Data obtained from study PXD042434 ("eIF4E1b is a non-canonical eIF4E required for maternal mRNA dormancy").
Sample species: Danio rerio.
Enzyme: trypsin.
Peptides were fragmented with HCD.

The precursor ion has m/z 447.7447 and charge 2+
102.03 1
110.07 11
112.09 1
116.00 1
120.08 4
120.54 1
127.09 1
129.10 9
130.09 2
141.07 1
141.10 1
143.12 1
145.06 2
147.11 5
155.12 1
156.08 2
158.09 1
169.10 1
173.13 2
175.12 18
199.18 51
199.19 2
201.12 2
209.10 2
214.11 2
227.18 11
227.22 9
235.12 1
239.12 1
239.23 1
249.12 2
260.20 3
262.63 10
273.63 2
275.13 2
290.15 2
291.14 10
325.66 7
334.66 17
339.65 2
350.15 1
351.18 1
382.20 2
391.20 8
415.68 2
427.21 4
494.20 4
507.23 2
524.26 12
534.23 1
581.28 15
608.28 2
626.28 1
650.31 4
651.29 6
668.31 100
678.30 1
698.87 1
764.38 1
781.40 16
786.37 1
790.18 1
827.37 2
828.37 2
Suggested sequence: LLSGPHDR
Assignment confidence: 99%
Mods: none
Formula: C38H63N13O12
Calculated mass: 893.4719 Da
Explained intensity: 79%
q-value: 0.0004
Source protein: NudC domain-containing protein 3 (nudcd3, Q6NZR9)
Measured neutral mass: 893.475 Da
Order not fixed by the main ion series: none
Assignments:
102.03 1 ?
110.07 11 imm. H
112.09 1 imm. R-NH3
116.00 1 ?
120.08 4 ?
120.54 1 ?
127.09 1 ?
129.10 9 ?
130.09 2 ?
141.07 1 ?
141.10 1 ?
143.12 1 ?
145.06 2 int(SG)
147.11 5 ?
155.12 1 ?
156.08 2 ?
158.09 1 y1-NH3
169.10 1 ?
173.13 2 int(LS-CO)
175.12 18 y1
199.18 51 a2
199.19 2 ?
201.12 2 int(LS)
209.10 2 ?
214.11 2 ?
227.18 11 b2
227.22 9 ?
235.12 1 int(PH)
239.12 1 ?
239.23 1 ?
249.12 2 ?
260.20 3 ?
262.63 10 y4++
273.63 2 ?
275.13 2 ?
290.15 2 y2
291.14 10 y5++
325.66 7 y6-H2O++
334.66 17 y6++
339.65 2 ?
350.15 1 int(PHD)
351.18 1 ?
382.20 2 y7-H2O++
391.20 8 y7++
415.68 2 ?
427.21 4 y3
494.20 4 ?
507.23 2 y4-NH3
524.26 12 y4
534.23 1 ?
581.28 15 y5
608.28 2 ?
626.28 1 ?
650.31 4 y6-H2O
651.29 6 y6-NH3
668.31 100 y6
678.30 1 ?
698.87 1 ?
764.38 1 ?
781.40 16 y7
786.37 1 ?
790.18 1 ?
827.37 2 ?
828.37 2 ?